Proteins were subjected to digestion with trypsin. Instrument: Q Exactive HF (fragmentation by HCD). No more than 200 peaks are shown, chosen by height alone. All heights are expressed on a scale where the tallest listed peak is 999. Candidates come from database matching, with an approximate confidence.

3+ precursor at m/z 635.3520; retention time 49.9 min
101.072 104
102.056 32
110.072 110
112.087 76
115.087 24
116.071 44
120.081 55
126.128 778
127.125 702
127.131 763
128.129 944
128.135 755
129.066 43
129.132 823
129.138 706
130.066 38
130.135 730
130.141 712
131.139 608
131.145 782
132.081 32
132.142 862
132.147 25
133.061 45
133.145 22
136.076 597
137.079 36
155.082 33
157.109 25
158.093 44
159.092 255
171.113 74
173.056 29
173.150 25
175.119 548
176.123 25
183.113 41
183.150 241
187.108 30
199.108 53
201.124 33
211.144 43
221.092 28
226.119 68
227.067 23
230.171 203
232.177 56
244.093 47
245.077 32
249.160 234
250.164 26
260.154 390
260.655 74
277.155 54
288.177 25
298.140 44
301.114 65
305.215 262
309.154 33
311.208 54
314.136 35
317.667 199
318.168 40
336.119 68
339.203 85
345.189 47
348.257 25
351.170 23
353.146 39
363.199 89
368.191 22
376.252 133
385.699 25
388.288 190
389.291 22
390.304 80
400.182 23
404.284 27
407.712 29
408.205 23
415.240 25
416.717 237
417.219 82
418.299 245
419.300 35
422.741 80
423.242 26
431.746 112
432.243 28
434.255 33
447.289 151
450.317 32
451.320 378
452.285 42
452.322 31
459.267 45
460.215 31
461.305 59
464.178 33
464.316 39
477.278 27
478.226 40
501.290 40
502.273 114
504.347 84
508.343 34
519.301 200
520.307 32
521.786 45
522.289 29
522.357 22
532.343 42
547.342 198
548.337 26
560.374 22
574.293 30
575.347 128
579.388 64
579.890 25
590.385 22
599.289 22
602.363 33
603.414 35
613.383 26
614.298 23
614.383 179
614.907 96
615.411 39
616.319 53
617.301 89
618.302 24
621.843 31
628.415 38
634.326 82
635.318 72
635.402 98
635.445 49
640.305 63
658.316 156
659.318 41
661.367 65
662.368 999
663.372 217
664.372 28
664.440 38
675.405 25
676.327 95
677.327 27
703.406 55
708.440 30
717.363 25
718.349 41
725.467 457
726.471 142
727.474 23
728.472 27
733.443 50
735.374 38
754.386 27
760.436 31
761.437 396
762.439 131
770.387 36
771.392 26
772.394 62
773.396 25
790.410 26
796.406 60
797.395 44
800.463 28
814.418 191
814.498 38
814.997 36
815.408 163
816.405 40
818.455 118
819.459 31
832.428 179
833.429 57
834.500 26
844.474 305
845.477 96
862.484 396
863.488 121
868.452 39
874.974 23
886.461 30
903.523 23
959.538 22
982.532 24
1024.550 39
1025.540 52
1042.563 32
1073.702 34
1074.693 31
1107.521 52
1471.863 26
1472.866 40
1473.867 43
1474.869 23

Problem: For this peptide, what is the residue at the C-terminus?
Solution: R, arginine.

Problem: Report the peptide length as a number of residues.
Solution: A total of 14 residues.

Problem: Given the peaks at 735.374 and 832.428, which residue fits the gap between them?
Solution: Taking the difference yields 97.054, in agreement with proline (P), residue mass 97.053.

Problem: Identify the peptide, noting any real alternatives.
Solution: [TMTpro]-IEDVTPIPTDSTRR
Confidence: 99%

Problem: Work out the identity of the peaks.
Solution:
- 102.056: E immonium
- 112.087: R-NH3 immonium
- 126.128: reporter
- 127.125: reporter
- 127.131: reporter
- 128.129: reporter
- 128.135: reporter
- 129.132: reporter
- 129.138: reporter
- 130.135: reporter
- 130.141: reporter
- 131.139: reporter
- 131.145: reporter
- 132.142: reporter
- 132.147: reporter
- 133.145: reporter
- 157.109: y(1)-H2O
- 158.093: y(1)-NH3
- 171.113: internal TP-CO
- 175.119: y(1)
- 176.123: y(1) M+1
- 183.113: internal VT-H2O
- 183.150: internal PI-CO
- 199.108: internal TP
- 201.124: internal VT
- 211.144: internal PI
- 227.067: internal ED-H2O
- 245.077: internal ED
- 260.154: y(4) 2+
- 260.655: y(4) 2+ M+1
- 305.215: tag ion
- 309.154: y(5)-NH3 2+
- 314.136: internal PTD
- 317.667: y(5) 2+
- 318.168: y(5) 2+ M+1
- 345.189: internal STR
- 368.191: y(6) 2+
- 390.304: a(1)
- 407.712: y(7)-H2O 2+
- 408.205: y(7)-NH3 2+
- 415.240: y(3)-NH3
- 416.717: y(7) 2+
- 417.219: y(7) 2+ M+1
- 418.299: b(1)
- 419.300: b(1) M+1
- 460.215: internal DSTR
- 501.290: y(4)-H2O
- 502.273: y(4)-NH3
- 519.301: y(4)
- 520.307: y(4) M+1
- 521.786: y(9) 2+
- 522.289: y(9) 2+ M+1
- 547.342: b(2)
- 616.319: y(5)-H2O
- 617.301: y(5)-NH3
- 618.302: y(5)-NH3 M+1
- 621.843: y(11) 2+
- 658.316: internal PTDSTR
- 659.318: internal PTDSTR M+1
- 662.368: b(3)
- 663.372: b(3) M+1
- 664.372: b(3) M+2
- 717.363: y(6)-H2O
- 718.349: y(6)-NH3
- 733.443: a(4)
- 735.374: y(6)
- 761.437: b(4)
- 762.439: b(4) M+1
- 814.418: y(7)-H2O
- 815.408: y(7)-NH3
- 816.405: y(7)-NH3 M+1
- 832.428: y(7)
- 833.429: y(7) M+1
- 844.474: b(5)-H2O
- 845.477: b(5)-H2O M+1
- 862.484: b(5)
- 863.488: b(5) M+1
- 959.538: b(6)
- 1024.550: y(9)-H2O
- 1025.540: y(9)-NH3
- 1042.563: y(9)
Likely also present: [TMTpro]-AAQQSSDDWYK[TMTpro] [z=3] - b(2) 447.289, y(1) 451.320, b(3) 575.347, y(2) 614.383, b(4) 703.406, y(3) 800.463, b(8) 1107.521